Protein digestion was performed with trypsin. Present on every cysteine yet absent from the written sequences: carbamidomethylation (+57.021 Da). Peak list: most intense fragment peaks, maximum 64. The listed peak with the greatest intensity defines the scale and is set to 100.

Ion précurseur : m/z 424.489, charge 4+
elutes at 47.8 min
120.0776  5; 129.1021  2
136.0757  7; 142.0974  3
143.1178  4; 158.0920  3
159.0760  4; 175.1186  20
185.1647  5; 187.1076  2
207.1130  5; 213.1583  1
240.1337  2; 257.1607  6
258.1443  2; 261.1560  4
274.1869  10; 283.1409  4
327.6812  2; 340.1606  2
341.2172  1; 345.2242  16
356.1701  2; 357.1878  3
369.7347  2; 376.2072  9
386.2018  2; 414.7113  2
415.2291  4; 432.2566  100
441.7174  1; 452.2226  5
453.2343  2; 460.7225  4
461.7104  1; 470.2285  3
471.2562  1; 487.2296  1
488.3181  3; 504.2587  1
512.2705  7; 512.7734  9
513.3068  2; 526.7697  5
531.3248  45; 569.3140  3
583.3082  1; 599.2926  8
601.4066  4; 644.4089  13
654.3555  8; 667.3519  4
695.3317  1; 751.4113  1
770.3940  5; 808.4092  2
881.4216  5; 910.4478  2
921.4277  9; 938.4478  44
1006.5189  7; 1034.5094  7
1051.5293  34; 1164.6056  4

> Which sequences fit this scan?
DKAHFPGQGLLVSAVR
How sure: 0.98

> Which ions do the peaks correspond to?
y1-NH3: 158.0920
internal SA: 159.0760
y1: 175.1186
internal LV-CO: 185.1647
internal VS: 187.1076
internal LV: 213.1583
internal VSA-H2O: 240.1337
y2-NH3: 257.1607
internal VSA: 258.1443
y2: 274.1869
internal PGQ: 283.1409
b6-NH3^2: 340.1606
y3: 345.2242
internal AHF: 356.1701
y4-NH3: 415.2291
y4: 432.2566
b4: 452.2226
b9-H2O^2: 460.7225
y5: 531.3248
b5: 599.2926
y6: 644.4089
b13-NH3^2: 667.3519
b8: 881.4216
a9: 910.4478
b9-NH3: 921.4277
b9: 938.4478
b10-NH3: 1034.5094
b10: 1051.5293
b11: 1164.6056

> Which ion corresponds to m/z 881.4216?
The signal at m/z 881.4216 is annotated b8: the first 8 residues (DKAHFPGQ), charge 1+.